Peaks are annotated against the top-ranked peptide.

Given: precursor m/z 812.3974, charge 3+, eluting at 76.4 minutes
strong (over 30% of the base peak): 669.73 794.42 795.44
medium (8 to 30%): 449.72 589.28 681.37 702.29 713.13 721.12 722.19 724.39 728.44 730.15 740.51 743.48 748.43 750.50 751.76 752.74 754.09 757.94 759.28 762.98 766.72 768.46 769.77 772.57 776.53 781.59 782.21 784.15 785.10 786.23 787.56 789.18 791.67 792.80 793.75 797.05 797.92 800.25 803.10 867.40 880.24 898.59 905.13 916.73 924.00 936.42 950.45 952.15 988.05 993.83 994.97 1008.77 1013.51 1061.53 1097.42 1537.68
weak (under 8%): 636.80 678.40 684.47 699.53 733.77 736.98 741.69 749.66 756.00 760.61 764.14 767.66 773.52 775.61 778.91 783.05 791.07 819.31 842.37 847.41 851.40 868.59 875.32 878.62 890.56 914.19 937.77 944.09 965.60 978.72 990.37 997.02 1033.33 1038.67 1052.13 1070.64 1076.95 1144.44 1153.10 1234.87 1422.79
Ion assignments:
669.73	y(12)++
898.59	y(8)+
924.00	b(16)++
1097.42	b(9)+
988.05	y(17)++
950.45	b(8)+
589.28	y(5)+
743.48	y(13)++
1537.68	b(13)+
867.40	b(15)++
1061.53	y(18)++
449.72	y(8)++
1013.51	y(9)+
702.29	y(6)+
1422.79	b(12)+
819.31	b(7)+
Shortlist: {"EAIFPFNMFPEVDPVLGPEMR": "99%"}
Modifications: none | Elemental formula: C113H167N25O31S2 | Calculated mass: 2434.1701 Da | Mass error: +0.1 ppm | Intensity explained: 20% | Bonds covered: 9 of 20 | Observed mass: 2434.170 Da | Order not fixed by the main ion series: E1-I3, P5-N7, P10-V12, P14-V15, G17-R21

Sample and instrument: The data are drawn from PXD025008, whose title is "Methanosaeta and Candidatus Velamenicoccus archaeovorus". The sample: run type: fraction series; organism: Methanosaeta and Candidatus Velamenicoccus archaeovorus (enrichment culture); material: cells; medium: methanogenic medium with limonene as carbon source; extract: 10 000 S pellet (10kS cells); fraction: gel slice 01. Digest: trypsin. Fragmentation was carried out by CID, with LTQ Orbitrap Velos as the instrument. Fragment masses are of low resolution, good to about 0.5 m/z.